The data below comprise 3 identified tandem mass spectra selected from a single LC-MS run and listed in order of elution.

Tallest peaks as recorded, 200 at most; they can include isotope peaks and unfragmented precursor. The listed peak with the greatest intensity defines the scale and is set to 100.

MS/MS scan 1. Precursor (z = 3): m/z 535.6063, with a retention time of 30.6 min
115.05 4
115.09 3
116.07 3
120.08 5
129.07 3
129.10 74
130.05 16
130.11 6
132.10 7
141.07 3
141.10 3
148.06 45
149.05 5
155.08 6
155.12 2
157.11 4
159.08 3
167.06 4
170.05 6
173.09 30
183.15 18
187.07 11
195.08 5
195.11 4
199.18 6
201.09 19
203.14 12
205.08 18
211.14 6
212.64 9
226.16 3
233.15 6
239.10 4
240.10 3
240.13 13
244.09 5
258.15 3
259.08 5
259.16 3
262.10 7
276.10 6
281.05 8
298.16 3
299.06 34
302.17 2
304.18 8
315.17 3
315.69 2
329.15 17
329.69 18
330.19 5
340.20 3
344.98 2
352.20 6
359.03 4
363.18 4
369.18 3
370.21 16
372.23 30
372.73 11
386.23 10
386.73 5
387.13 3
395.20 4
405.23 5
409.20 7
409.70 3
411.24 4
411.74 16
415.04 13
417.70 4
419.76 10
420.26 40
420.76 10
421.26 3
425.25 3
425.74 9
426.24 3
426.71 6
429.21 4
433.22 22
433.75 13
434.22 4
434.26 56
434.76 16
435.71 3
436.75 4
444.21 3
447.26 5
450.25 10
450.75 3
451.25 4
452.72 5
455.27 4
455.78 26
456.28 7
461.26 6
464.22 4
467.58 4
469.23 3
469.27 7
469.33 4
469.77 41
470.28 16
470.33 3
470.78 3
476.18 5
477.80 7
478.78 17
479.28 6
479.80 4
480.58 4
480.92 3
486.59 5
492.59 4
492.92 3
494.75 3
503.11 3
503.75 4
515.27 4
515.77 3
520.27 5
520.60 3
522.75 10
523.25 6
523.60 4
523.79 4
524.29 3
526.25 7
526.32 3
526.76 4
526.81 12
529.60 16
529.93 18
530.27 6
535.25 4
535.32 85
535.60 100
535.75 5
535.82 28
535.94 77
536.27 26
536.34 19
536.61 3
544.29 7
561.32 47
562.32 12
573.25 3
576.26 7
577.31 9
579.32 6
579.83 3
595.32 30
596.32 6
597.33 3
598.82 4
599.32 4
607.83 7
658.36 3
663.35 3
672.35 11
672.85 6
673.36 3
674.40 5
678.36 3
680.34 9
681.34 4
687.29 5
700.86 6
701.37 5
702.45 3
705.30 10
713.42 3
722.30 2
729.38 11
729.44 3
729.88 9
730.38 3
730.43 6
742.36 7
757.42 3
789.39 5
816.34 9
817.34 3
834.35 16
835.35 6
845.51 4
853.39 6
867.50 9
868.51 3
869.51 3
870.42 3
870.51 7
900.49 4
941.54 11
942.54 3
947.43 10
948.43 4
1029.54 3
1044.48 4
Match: RFEKPLEEKGEGGE
Match probability: 99%
Modifications: none
Error: +8.0 ppm
Bonds covered: 12 of 13
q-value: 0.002
Protein: SERPINE1 mRNA-binding protein 1 (SERBP1, Q8NC51)
Identified fragments:
prec+++: 535.60
prec+++ M+1: 535.94
b4: 561.32
y1: 148.06
prec+++ M+2: 536.27
b3: 433.22
b5++: 329.69
prec-NH3+++: 529.93
y2: 205.08
prec-H2O+++: 529.60
y1-H2O: 130.05
y8: 834.35
b4 M+1: 562.32
y2-H2O: 187.07
b11++: 672.35
b13++: 729.38
y10++: 522.75
b6++: 386.23
y7: 705.30
y9: 947.43
y8-H2O: 816.34
b13++ M+1: 729.88
b2: 304.18
y6: 576.26
b10++: 607.83
b4-NH3: 544.29
y3: 262.10
prec-NH3+++ M+1: 530.27
b9++: 579.32
y8 M+1: 835.35
b11++ M+1: 672.85
b12++: 700.86
y10++ M+1: 523.25
b5++ M+1: 330.19
a3: 405.23
y3-H2O: 244.09
immonium F: 120.08
y7-H2O: 687.29
b6++ M+1: 386.73
b12++ M+1: 701.37
b10-H2O++: 598.82
b10-H2O++ M+1: 599.32
b3 M+1: 434.22
b7: 900.49
y9 M+1: 948.43
b8++: 515.27
y10: 1044.48
prec+++ M+3: 536.61
b8: 1029.54
b9++ M+1: 579.83
internal EKG: 315.17
b13++ M+2: 730.38
b11-H2O++: 663.35
b11++ M+2: 673.36
internal PLEEK: 597.33
internal PLEE: 469.23
internal EEKG: 444.21
y8-H2O M+1: 817.34
b8++ M+1: 515.77
Likely also present: AEQM(ox)PQHTL (2+), giving y1 132.10, b2 201.09, y2 233.15, b3 329.15, y3 370.21, b4 476.18, y5 595.32, y6 742.36, y7 870.42

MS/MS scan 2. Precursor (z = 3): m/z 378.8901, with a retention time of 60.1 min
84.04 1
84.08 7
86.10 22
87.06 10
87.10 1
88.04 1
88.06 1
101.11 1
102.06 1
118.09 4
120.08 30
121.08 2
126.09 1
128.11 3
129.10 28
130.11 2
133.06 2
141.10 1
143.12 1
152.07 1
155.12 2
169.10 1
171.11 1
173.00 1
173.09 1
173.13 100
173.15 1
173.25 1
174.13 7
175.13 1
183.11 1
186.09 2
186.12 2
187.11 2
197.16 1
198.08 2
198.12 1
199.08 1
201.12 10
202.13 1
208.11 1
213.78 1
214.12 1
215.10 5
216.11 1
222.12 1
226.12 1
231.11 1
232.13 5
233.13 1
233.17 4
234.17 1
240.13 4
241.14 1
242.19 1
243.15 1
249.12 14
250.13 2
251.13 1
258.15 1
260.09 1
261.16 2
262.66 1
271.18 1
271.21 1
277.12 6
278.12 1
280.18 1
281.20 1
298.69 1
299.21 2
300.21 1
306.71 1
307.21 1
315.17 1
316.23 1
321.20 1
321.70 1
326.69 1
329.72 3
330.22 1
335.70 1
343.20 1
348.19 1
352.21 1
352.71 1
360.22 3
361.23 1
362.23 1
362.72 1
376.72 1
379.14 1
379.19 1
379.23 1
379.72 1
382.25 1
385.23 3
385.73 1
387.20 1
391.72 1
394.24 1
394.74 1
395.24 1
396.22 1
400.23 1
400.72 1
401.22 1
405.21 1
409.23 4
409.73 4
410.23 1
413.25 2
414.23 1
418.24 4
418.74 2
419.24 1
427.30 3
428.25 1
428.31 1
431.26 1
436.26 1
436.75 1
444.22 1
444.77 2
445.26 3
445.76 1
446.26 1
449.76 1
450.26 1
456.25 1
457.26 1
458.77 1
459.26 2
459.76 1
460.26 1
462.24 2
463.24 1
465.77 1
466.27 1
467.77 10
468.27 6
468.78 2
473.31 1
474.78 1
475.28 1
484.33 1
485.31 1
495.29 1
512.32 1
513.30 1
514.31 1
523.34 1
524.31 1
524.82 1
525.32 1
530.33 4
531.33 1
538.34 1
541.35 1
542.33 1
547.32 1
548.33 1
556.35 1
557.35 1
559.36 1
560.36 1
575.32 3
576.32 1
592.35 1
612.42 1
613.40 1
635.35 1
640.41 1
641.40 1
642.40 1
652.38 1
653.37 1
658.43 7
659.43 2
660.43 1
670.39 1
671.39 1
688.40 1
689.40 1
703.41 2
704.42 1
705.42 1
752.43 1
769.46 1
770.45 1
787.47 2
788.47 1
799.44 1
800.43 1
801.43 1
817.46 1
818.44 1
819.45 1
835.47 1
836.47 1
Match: SLFEKGLKNV
Match probability: 99%
Modifications: none
Error: +3.5 ppm
Bonds covered: 9 of 9
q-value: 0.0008
Protein: F-box/LRR-repeat protein 5 (FBXL5, Q9UKA1)
Identified fragments:
a2: 173.13
immonium F: 120.08
immonium L/I: 86.10
internal FE-CO: 249.12
immonium N: 87.06
y8++: 467.77
b2: 201.12
a2 M+1: 174.13
y6: 658.43
immonium K-NH3: 84.08
internal FE: 277.12
y8++ M+1: 468.27
y2: 232.13
y2-NH3: 215.10
y1: 118.09
internal EK-H2O: 240.13
y5: 530.33
internal LF-CO: 233.17
y6++: 329.72
internal KGLK: 427.30
y3: 360.22
y7-H2O++: 385.23
y6 M+1: 659.43
immonium F M+1: 121.08
internal FE-CO M+1: 250.13
internal KGL: 299.21
y7: 787.47
y8-NH3++: 459.26
internal KG: 186.12
internal GLKN: 413.25
internal FEKG: 462.24
y8++ M+2: 468.78
internal LF: 261.16
y6-NH3: 641.40
y6-NH3++: 321.20
immonium E: 102.06
y5-NH3: 513.30
y9++: 524.31
y7++: 394.24
internal FE M+1: 278.12
immonium L/I M+1: 87.10
y8-NH3++ M+1: 459.76
y5 M+1: 531.33
y6++ M+1: 330.22
y7-H2O++ M+1: 385.73
y2-H2O: 214.12
y7 M+1: 788.47
internal LK: 242.19
internal GL-CO: 143.12
y7-NH3: 770.45
internal EK: 258.15
b2 M+1: 202.13
y7++ M+1: 394.74
internal FEK: 405.21
internal KGLK M+1: 428.31
y3-NH3: 343.20
y8-H2O++: 458.77
y9++ M+1: 524.82
internal EKGL: 428.25
y2 M+1: 233.13
y3 M+1: 361.23
y2-NH3 M+1: 216.11
y4: 473.31
y7-H2O: 769.46
y9++ M+2: 525.32
y6 M+2: 660.43
y6-NH3 M+1: 642.40
internal LF-CO M+1: 234.17
internal EK-H2O M+1: 241.14
y6-NH3++ M+1: 321.70
immonium E-H2O: 84.04
y7++ M+2: 395.24
internal FEKG M+1: 463.24
immonium N M+1: 88.06
y5-NH3 M+1: 514.31
internal FEK-H2O: 387.20
internal GL: 171.11
internal KGL M+1: 300.21
a2 M+2: 175.13
b2-H2O: 183.11
internal EKG: 315.17
y8-NH3++ M+2: 460.26
internal KN: 243.15
internal FE-CO M+2: 251.13
immonium K: 101.11
b3: 348.19

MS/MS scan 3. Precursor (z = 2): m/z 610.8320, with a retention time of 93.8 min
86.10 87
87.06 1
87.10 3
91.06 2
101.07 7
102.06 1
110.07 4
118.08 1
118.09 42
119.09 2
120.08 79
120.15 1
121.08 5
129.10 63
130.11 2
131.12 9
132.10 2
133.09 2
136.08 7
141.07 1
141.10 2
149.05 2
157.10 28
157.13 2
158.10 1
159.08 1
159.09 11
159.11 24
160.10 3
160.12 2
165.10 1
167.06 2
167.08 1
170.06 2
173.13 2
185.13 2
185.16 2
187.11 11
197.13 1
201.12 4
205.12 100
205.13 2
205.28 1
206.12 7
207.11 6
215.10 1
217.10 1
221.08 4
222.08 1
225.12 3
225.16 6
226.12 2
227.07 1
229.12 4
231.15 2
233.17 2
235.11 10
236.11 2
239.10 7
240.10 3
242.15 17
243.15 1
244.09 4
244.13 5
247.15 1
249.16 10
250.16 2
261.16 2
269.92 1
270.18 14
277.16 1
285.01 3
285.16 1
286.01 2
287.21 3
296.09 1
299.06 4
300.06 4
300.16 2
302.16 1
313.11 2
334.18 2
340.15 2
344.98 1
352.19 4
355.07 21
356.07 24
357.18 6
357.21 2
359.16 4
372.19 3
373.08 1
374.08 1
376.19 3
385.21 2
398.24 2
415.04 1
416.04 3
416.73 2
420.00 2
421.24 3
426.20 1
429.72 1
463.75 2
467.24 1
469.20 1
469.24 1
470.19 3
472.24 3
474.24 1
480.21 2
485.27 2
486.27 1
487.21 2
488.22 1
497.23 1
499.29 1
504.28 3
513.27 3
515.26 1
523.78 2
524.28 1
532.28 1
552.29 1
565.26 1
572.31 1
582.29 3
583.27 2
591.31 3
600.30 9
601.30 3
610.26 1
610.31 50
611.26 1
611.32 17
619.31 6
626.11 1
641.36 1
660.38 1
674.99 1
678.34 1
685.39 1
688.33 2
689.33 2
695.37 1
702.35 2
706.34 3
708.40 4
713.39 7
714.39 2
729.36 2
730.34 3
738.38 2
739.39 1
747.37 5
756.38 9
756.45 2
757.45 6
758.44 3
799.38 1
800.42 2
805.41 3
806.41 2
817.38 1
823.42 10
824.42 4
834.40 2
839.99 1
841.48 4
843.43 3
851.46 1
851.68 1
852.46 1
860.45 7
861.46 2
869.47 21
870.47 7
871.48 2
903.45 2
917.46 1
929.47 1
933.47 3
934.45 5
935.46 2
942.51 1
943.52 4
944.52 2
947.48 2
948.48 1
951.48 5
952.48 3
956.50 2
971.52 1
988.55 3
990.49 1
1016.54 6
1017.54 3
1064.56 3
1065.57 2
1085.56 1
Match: GVLQDKDLFSV
Match probability: 99%
Modifications: none
Error: +3.8 ppm
Bonds covered: 8 of 10
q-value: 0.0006
Protein: Ubiquitin-like protein 7 (UBL7, Q96S82)
Identified fragments:
y2: 205.12
immonium L/I: 86.10
immonium F: 120.08
a2: 129.10
y1: 118.09
b2: 157.10
b8: 869.47
internal LQ: 242.15
b3: 270.18
y2-H2O: 187.11
internal FS: 235.11
y7: 823.42
b8 M+1: 870.47
y2 M+1: 206.12
immonium Q: 101.07
internal FS-CO: 207.11
internal LQD: 357.18
b9: 1016.54
internal DK: 244.13
y8: 951.48
immonium F M+1: 121.08
y8-NH3: 934.45
y6: 708.40
y7 M+1: 824.42
internal DL: 229.12
y3: 352.19
internal DL-CO: 201.12
internal DKD: 359.16
internal QD: 244.09
a8: 841.48
b9 M+1: 1017.54
immonium L/I M+1: 87.10
y9: 1064.56
internal DKDL: 472.24
y8-H2O: 933.47
internal QDK: 372.19
internal KDLF: 504.28
internal DLF: 376.19
a9: 988.55
y8 M+1: 952.48
y7-H2O: 805.41
b5: 513.27
a5: 485.27
y9 M+1: 1065.57
b4: 398.24
y9-H2O++: 523.78
y8-NH3 M+1: 935.46
b7-H2O: 738.38
y1 M+1: 119.09
a2 M+1: 130.11
y7-H2O M+1: 806.41
b8 M+2: 871.48
internal KDL: 357.21
internal QDKD: 487.21
internal LF: 261.16
internal LF-CO: 233.17
y3-H2O: 334.18
internal FS M+1: 236.11
y8-H2O++: 467.24
b8-H2O: 851.46
a5 M+1: 486.27
b2 M+1: 158.10
b10++: 552.29
y9-H2O++ M+1: 524.28
internal FS-H2O: 217.10
b10-H2O: 1085.56
b6: 641.36
internal LQ M+1: 243.15
b8-H2O M+1: 852.46
b7-H2O M+1: 739.39

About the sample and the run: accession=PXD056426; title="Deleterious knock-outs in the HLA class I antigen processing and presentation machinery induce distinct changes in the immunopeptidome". The sample is from Homo sapiens. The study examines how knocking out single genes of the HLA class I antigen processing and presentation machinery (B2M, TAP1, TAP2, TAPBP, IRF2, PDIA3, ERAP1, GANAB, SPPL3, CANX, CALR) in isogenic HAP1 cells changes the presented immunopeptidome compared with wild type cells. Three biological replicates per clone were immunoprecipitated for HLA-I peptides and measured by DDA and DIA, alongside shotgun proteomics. There was no protease digestion in this experiment. The instrument was Q Exactive HF, and the fragmentation method was HCD.